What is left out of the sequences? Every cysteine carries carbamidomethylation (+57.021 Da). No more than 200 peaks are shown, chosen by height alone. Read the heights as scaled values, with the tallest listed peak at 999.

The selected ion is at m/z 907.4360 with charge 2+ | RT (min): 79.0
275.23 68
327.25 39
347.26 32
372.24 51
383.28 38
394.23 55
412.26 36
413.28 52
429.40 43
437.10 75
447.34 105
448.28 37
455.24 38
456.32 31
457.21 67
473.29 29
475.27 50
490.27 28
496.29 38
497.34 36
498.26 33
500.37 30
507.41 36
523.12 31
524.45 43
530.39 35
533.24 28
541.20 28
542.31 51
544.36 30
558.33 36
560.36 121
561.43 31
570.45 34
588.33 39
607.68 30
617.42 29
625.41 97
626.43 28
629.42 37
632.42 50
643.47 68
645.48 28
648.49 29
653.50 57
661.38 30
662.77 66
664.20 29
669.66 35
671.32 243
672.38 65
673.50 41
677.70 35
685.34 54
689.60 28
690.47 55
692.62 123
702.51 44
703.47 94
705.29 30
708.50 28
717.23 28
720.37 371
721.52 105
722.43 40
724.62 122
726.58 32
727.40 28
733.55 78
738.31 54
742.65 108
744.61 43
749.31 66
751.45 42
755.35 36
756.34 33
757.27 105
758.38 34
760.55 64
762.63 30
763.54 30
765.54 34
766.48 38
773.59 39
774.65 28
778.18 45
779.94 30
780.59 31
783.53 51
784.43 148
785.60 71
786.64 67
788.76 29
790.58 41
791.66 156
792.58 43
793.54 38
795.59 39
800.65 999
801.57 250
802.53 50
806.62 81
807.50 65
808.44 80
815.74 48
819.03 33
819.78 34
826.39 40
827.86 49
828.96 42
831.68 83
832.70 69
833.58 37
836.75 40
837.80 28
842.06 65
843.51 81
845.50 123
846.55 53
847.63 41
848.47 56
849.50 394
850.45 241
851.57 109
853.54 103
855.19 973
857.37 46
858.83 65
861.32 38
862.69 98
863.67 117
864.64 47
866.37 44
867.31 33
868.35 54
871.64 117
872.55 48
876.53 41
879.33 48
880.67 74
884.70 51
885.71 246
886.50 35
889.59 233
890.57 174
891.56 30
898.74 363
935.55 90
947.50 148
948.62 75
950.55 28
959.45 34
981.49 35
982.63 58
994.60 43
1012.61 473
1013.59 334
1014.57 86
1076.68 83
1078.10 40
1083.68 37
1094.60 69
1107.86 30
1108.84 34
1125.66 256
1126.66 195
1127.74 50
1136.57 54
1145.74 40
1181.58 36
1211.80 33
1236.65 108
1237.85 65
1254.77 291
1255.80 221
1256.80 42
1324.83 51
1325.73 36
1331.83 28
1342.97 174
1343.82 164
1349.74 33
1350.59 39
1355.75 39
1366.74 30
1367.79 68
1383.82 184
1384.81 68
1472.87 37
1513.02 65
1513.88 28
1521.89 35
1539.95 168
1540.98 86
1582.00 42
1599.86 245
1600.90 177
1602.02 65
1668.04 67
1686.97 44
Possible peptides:
- TISEEELYECLGDKK, probability 90%
Formula: C77H124N18O30S; Precursor mass error: +6.8 ppm; Share of listed intensity explained: 42%; Protein match: SPbeta prophage-derived uncharacterized protein YopR (yopR, O34558); Taxon: Bacillus subtilis; Measured neutral mass: 1812.857 Da
Fragment annotation:
429.40  y4-H2O
447.34  y4
448.28  y4 13C
560.36  b5
561.43  b5 13C
671.32  b6-H2O
672.38  b6-H2O 13C
692.62  y11²⁺
702.51  y6-H2O
703.47  y6-NH3
720.37  y6
721.52  y6 13C
757.27  y12²⁺
784.43  b7-H2O
785.60  b7-H2O 13C
791.66  y13-H2O²⁺
800.65  y13²⁺
849.50  y7
850.45  y7 13C
898.74  parent-H2O²⁺
947.50  b8-H2O
948.62  b8-H2O 13C
994.60  y8-H2O
1012.61  y8
1013.59  y8 13C
1076.68  b9-H2O
1094.60  b9
1125.66  y9
1126.66  y9 13C
1236.65  b10-H2O
1237.85  b10-H2O 13C
1254.77  y10
1255.80  y10 13C
1349.74  b11-H2O
1366.74  y11-NH3
1367.79  b11
1383.82  y11
1384.81  y11 13C
1599.86  y13
1600.90  y13 13C

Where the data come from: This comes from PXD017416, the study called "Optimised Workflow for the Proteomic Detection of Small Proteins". This one is from Bacillus subtilis subsp. subtilis str. 168. Conditions of this sample: strain: 168 trp+; material: cells; extract: trypsin digest; method: LTQ Orbitrap Elite, CID. Digestion enzyme: trypsin. Fragmentation type: CID. Low-resolution MS/MS; allow 0.5 m/z on fragment masses.